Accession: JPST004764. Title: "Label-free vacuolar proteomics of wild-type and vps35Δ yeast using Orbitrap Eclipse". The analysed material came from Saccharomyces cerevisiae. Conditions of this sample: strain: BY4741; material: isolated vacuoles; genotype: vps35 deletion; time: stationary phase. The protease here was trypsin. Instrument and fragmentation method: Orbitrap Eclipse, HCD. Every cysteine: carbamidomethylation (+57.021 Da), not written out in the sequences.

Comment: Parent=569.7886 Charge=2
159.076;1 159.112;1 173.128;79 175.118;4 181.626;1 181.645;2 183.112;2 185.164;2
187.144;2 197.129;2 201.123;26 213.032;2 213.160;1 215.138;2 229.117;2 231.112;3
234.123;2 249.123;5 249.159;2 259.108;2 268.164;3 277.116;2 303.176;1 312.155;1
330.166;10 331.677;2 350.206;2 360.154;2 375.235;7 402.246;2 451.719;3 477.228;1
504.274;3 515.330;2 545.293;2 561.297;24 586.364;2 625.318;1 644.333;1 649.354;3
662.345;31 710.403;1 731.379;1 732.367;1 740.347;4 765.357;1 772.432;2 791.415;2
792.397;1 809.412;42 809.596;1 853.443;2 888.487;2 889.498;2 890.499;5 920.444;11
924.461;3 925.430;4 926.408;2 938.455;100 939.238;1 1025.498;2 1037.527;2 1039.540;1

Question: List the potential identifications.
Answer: TVEFTGESLR
Reliability: 99%

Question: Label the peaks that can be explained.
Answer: 175.118 (y1); 375.235 (y3); 504.274 (y4); 561.297 (y5); 662.345 (y6); 331.677 (y6++); 809.412 (y7); 938.455 (y8); 1037.527 (y9); 201.123 (b2); 330.166 (b3); 477.228 (b4); 644.333 (y6-H2O); 920.444 (y8-H2O); 183.112 (b2-H2O); 312.155 (b3-H2O); 173.128 (a2); 159.076 (int(TG)); 229.117 (int(VE)); 231.112 (int(FT-H2O)); 249.123 (int(FT)); 259.108 (int(EF-H2O)); 277.116 (int(EF))

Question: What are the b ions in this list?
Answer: b2, b3 and b4.

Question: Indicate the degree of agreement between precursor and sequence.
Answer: Computed m/z 569.7906, giving -3.5 ppm error.

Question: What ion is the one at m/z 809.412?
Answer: Ion y7 is the peak at m/z 809.412: the last 7 residues (FTGESLR), charge 1+.

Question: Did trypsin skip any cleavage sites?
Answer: No, none.